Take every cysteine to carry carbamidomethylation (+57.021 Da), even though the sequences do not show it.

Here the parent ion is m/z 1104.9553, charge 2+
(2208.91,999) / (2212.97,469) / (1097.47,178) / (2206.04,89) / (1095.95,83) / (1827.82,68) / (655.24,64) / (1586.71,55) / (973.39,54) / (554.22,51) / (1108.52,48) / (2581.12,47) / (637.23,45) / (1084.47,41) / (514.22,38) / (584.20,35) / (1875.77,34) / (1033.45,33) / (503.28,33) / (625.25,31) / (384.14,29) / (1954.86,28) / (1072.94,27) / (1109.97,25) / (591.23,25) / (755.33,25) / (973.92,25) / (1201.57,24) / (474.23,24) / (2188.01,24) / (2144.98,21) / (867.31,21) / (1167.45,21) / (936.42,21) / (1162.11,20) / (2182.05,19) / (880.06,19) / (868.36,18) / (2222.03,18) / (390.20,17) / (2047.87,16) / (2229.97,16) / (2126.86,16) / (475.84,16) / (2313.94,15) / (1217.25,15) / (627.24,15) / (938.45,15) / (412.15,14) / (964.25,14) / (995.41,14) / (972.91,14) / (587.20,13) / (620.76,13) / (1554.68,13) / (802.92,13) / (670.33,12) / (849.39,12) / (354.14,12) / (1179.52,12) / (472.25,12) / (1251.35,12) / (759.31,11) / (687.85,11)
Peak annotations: y3 (390.20), b3 (412.15), y4 (503.28), b5 (584.20), a6 (627.24), b6-H2O (637.23), b6 (655.24), b8 (867.31), y16²⁺ (972.91), parent-H2O²⁺ (1095.95), y9 (1179.52), y12 (1554.68)
Interpretation: YTM(ox)GDAPDYDQSQW(diox)LNEK
Assignment confidence: very low
Neutral mass: 2207.896 Da

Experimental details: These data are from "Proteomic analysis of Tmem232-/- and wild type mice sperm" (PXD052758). Taxonomy: Mus musculus. Proteins were proteolysed with trypsin. Acquired on timsTOF Pro. Where isotope peaks gave a fragment's charge, it was converted to its singly charged m/z.